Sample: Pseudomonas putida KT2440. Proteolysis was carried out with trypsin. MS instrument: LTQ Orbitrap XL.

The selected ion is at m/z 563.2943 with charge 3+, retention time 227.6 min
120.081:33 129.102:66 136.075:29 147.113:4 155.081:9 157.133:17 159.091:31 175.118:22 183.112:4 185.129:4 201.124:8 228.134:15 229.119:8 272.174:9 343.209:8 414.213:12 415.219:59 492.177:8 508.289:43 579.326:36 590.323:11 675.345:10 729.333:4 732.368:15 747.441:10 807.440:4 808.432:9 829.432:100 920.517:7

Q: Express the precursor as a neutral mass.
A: 1686.861 Da, where the mass equals 3 times (m/z − 1.00728).

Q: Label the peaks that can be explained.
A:
  175.118 y1
  343.209 y3
  829.432 y8
  415.219 y8++
  228.134 b2
  414.213 b3
  729.333 b6-NH3
  155.081 internal PG
  157.133 internal AI-CO
  185.129 internal AI
  120.081 imm. F
  159.091 imm. W

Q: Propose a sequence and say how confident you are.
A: LNWFNAIPGAFNPAR (0.99)

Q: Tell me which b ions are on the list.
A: b2 and b3.